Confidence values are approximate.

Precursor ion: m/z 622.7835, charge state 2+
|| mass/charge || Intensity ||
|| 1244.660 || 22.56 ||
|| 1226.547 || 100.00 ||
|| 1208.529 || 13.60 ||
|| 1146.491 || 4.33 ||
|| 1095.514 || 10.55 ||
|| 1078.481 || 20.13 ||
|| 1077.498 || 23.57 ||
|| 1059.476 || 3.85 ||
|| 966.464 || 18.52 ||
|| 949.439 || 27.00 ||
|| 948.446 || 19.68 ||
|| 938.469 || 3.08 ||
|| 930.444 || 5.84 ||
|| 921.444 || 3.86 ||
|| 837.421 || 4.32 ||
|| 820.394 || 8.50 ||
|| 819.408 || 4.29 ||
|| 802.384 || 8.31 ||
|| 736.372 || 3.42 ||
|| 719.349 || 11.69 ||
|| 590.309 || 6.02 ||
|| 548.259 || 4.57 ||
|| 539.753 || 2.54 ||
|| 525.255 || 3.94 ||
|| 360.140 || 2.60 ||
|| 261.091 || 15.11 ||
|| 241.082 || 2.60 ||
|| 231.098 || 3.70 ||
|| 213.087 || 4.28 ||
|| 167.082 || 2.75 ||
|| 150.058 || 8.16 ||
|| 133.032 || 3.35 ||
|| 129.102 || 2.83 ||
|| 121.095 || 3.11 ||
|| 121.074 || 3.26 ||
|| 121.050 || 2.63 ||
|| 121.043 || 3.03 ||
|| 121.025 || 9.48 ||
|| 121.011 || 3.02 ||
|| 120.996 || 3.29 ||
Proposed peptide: QPRPQETEEM (prob. 90%)
Mods: none
Monoisotopic mass: 1243.5503 Da
Share of listed intensity explained: 49%
Bond coverage: 4 of 9
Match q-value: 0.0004
Protein match: Torsin-1A-interacting protein 1 (TOR1AIP1, Q5JTV8)
Location: 113-122
Species: Homo sapiens
Measured neutral mass: 1243.552 Da
Residues whose order the peaks leave open: Q1-E6
Ions assigned: 150.06 [y1], 213.09 [internal ET-H2O], 231.10 [internal ET], 261.09 [y2-H2O], 360.14 [internal ETE], 548.26 [b9²⁺], 590.31 [b5-NH3], 719.35 [b6-NH3], 736.37 [b6], 819.41 [b7-H2O], 820.39 [b7-NH3], 837.42 [b7], 938.47 [a8], 948.45 [b8-H2O], 949.44 [b8-NH3], 966.46 [b8], 1077.50 [b9-H2O], 1078.48 [b9-NH3], 1095.51 [b9]

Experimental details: In terms of species, the sample is from Homo sapiens. Experimental condition: material: primary tumor tissue (colon); clinical group: colorectal adenocarcinoma; extract: HLA class I peptides (W6/32 immunoprecipitation). Digestion: none; peptides measured without protease treatment. Which instrument? Orbitrap Ascend.